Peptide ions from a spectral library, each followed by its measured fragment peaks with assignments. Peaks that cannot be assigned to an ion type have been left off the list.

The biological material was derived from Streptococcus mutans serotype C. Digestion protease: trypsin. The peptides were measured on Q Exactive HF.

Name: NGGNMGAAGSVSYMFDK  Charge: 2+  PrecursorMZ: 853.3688
172.073 33 b2 / 229.093 37 b3 / 343.138 32 b4 / 409.208 100 y3 / 540.245 42 y4 /
1033.454 37 y9 / 1104.499 58 y10 / 1232.553 98 y12
How sure: high, 99%

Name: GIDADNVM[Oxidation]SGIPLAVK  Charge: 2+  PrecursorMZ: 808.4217
129.102 32 y1-H2O / 130.086 11 y1-NH3 / 143.118 35 a2 / 147.112 11 y1 / 171.112 12 b2 /
282.180 28 int(PLA) / 286.141 29 b3 / 317.218 31 y3 / 527.352 100 y5 / 697.462 9 y7 /
784.496 14 y8 / 931.518 29 y9
How sure: high, 99%

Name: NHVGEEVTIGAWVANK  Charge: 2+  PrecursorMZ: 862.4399
129.102 30 y1-H2O / 130.086 6 y1-NH3 / 159.092 23 W immonium / 235.083 39 b2-NH3 / 252.109 100 b2 /
261.155 10 y2 / 332.193 20 y3 / 334.149 6 b3-NH3 / 351.175 44 b3 / 431.261 11 y4 /
617.334 9 y5 / 666.282 6 b6 / 745.403 17 y7 / 848.380 7 b8-H2O / 959.519 7 y9 /
1058.592 7 y10 / 1107.531 23 b11 / 1373.702 36 y13 / 1472.760 11 y14
How sure: high, 99%

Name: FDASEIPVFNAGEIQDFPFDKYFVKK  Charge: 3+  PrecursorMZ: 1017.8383
235.108 34 a2 / 263.101 100 b2 / 270.108 43 int(ASE-H2O) / 275.207 38 y2 / 288.119 39 int(ASE) /
330.164 31 int(SEI) / 334.140 46 b3 / 344.196 15 int(PVF) / 401.203 14 int(ASEI) / 458.241 30 int(PVFN) /
488.248 24 int(PFDK) / 521.348 14 y4 / 529.278 30 int(PVFNA) / 532.204 54 b5-H2O / 550.214 53 b5 /
645.291 15 b6-H2O / 684.399 32 y5 / 812.495 42 y6 / 1097.045 15 y18 2+ / 1097.551 33 y18 2+ isotope /
1171.650 71 y9 / 1195.114 97 y20 2+ / 1318.716 72 y10 / 1544.768 25 y12-NH3 / 1561.783 34 y12 /
1674.860 42 y13 / 1860.924 37 y15
How sure: high, 99%

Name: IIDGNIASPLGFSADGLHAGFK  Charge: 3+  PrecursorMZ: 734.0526
173.056 9 int(DG) / 183.149 33 int(PL-CO) / 199.180 100 a2 / 211.144 20 int(PL) / 227.175 24 b2 /
268.165 22 int(PLG) / 287.099 47 int(DGN) / 351.206 12 y3 / 400.181 28 int(IDGN) / 422.240 10 y4 /
496.239 7 b5-NH3 / 513.260 10 b5 / 559.296 29 y5 / 603.801 8 y12 2+ / 708.871 23 y14 2+ /
729.406 43 y7 / 752.385 8 y15 2+ / 844.426 26 y8 / 915.464 28 y9 / 1002.490 70 y10 /
1149.580 19 y11 / 1206.590 69 y12 / 1416.721 71 y14 / 1503.751 20 y15 / 1574.791 8 y16
How sure: high, 99%